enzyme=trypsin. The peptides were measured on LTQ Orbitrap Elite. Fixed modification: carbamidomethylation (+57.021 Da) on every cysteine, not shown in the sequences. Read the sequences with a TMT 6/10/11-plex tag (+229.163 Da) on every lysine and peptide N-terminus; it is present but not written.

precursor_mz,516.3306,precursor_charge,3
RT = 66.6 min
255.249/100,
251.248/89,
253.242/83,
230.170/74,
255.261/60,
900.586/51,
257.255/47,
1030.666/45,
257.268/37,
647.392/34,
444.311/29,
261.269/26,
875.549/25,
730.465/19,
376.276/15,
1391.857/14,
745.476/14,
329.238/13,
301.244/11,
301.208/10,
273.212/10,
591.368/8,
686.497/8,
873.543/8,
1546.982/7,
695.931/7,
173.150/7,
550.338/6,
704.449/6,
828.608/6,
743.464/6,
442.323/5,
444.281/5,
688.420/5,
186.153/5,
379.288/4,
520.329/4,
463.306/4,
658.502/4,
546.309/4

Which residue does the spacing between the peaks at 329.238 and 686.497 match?
Observed 357.259, residue mass 357.258, matched to lysine (K) with a TMT 6/10/11-plex tag.

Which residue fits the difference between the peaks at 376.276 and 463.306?
The spacing comes out at 87.030. That corresponds to serine (S), residue mass 87.032.

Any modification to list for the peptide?
No reportable modification.

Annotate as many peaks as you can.
376.28 -> y1 +K; 463.31 -> y2 +S; 550.34 -> y3 +S; 647.39 -> y4 +P; 329.24 -> b1 +V; 686.50 -> b2 +K; 900.59 -> b4 +VD; 301.24 -> a1; 658.50 -> a2; 1546.98 -> p; 230.17 -> tag ion

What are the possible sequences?
VKVDPSSK - 0.99

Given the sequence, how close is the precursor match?
The calculated m/z is 516.3306, so the error is +0.1 ppm.

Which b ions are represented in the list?
b1, b2 and b4.